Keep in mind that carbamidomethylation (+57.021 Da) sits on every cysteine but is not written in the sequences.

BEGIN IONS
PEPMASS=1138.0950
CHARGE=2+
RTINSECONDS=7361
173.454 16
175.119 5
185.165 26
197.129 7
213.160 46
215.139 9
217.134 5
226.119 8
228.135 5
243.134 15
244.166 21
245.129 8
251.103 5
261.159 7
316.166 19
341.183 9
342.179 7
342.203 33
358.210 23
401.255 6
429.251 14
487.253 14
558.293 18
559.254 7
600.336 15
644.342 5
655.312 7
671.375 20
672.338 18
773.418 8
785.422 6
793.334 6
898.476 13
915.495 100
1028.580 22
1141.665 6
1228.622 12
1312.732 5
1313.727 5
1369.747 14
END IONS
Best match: VLEIGCSFGGNIIPFALENPK (prob. 0.99)
Mods: only the fixed ones
Theoretical neutral mass: 2274.1718 Da
Error: +1.6 ppm
Intensity explained: 83%
Backbone bonds with an ion: 13 of 20
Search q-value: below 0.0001
Source protein: Methyltransferase domain protein (HMPREF0397_0624, D5RBN9)
Organism: Fusobacterium nucleatum
Peak identities: a2 = 185.165, b2 = 213.160, internal LE-CO = 215.139, internal PF-CO = 217.134, internal NI = 228.135, internal LE = 243.134, y2 = 244.166, internal PF = 245.129, internal PFA = 316.166, y3-NH3 = 341.183, internal GGNI = 342.179, b3 = 342.203, y3 = 358.210, internal IPFA = 429.251, y4 = 487.253, internal PFALE = 558.293, y5 = 600.336, a6 = 644.342, y6 = 671.375, b6 = 672.338, y8-NH3 = 898.476, y8 = 915.495, y9 = 1028.580, y10 = 1141.665, y12 = 1312.732, y12 M+1 = 1313.727, y13 = 1369.747

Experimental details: The biological source of the sample is Fusobacterium nucleatum subsp. nucleatum ATCC 23726. Recorded for this sample: strain: ATCC 23726; material: cells; genome: NZ_CP028109.1. Enzyme used for proteolysis: trypsin. Mass spectrometer Orbitrap Fusion, fragmentation HCD.